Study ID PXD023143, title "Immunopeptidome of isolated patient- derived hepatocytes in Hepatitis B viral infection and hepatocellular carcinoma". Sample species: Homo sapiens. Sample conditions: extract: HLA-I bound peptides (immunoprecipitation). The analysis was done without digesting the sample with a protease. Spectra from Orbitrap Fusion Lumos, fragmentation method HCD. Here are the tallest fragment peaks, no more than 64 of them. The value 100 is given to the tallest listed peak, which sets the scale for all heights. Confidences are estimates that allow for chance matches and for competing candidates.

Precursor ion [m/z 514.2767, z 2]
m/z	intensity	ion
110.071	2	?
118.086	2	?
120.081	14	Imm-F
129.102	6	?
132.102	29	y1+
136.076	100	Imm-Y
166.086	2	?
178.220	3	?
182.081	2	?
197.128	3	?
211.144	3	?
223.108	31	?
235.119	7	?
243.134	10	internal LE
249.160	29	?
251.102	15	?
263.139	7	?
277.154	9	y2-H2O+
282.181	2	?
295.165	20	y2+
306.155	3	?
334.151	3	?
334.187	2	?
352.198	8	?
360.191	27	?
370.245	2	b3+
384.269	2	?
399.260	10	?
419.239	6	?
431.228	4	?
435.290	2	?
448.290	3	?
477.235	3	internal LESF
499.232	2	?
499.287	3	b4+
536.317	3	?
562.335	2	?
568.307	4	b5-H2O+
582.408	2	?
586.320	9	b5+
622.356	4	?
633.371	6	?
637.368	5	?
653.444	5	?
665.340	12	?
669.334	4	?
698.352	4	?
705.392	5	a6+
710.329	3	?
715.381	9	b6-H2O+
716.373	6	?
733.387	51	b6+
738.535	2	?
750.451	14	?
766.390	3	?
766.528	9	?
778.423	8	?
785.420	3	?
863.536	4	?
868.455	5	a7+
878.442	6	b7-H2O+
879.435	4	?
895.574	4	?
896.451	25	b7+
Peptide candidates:
1. KQLESFYI	very high
Modifications: none
Chemical formula: C49H74N10O14
Calculated monoisotopic mass: 1026.5386 Da
Error: +0.2 ppm
Matched intensity: 51%
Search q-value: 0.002
Source protein: Beta-hexosaminidase subunit alpha (HEXA, P06865)
Organism: Homo sapiens
Precursor neutral mass: 1026.539 Da